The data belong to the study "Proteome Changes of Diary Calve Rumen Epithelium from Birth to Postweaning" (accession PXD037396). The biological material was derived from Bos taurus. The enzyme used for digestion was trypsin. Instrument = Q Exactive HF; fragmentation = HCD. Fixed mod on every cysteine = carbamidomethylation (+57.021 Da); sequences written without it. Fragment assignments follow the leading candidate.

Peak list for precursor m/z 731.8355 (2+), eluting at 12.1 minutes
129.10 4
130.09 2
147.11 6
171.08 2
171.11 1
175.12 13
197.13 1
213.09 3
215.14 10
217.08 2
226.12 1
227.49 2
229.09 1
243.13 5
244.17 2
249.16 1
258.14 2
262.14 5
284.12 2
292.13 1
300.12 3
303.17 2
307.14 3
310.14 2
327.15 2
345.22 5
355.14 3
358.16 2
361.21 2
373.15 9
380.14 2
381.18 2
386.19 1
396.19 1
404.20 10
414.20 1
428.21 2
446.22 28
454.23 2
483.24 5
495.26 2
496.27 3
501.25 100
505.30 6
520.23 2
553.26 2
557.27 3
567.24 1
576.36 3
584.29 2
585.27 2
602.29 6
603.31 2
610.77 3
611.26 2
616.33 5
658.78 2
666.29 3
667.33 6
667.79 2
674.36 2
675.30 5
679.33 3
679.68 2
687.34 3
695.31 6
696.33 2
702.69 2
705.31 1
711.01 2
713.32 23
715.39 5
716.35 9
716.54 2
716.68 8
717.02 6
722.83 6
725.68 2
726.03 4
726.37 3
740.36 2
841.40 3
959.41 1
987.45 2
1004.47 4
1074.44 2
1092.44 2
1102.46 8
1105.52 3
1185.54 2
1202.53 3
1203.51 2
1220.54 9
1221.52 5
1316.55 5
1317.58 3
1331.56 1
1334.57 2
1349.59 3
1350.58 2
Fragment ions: 129.10 y1-H2O, 130.09 y1-NH3, 147.11 y1, 215.14 a2, 243.13 b2, 262.14 y2, 358.16 b3, 361.21 y3, 380.14 int(DTY), 483.24 b8++, 553.26 y9++, 610.77 y10++, 658.78 b11++, 666.29 y11-H2O++, 675.30 y11++, 705.31 b6-H2O, 722.83 parent-H2O++, 740.36 y6, 841.40 y7, 987.45 y8-NH3, 1004.47 y8, 1102.46 b9, 1105.52 y9, 1202.53 y10-H2O, 1203.51 y10-NH3, 1220.54 y10, 1316.55 b11, 1331.56 y11-H2O, 1349.59 y11
Peptide call: LEDTYTNKDVDK + a sodium ion in place of a proton (+21.982 Da) (site open)
Posterior probability: 0.90
From protein: Hydroxymethylglutaryl-CoA synthase, mitochondrial (HMGCS2, Q2KIE6); Neutral mass: 1461.656 Da